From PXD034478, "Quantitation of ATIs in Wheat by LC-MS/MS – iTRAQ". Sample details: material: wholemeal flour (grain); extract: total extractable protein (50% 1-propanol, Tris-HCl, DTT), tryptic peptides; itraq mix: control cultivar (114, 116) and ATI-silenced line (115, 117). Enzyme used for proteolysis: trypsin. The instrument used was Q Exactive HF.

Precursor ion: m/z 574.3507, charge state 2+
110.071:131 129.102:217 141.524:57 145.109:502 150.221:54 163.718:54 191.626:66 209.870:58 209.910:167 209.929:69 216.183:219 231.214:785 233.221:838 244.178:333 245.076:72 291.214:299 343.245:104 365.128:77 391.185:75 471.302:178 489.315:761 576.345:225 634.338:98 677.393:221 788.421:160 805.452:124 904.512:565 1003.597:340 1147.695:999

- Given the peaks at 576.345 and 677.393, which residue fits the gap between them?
  For a gap of 101.048, the match is threonine (T), with residue mass 101.048.

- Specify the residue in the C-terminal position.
  Lysine, K.

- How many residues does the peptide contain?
  8 residues in total.

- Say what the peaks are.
  291.214 [y1+ +K(itraq4)], 489.315 [y3+ +PT], 576.345 [y4+ +S], 677.393 [y5+ +T], 805.452 [y6+ +Q], 904.512 [y7+ +V], 244.178 [b1+ +(itraq4)-V], 343.245 [b2+ +V], 471.302 [b3+ +Q], 788.421 [y6-NH3+], 216.183 [a1+], 1147.695 [p+], 145.109 [tag ion]

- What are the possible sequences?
  - (itraq4)-VVQTSPTK(itraq4), probability 99%

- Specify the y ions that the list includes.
  y1, y3, y4, y5, y6 and y7.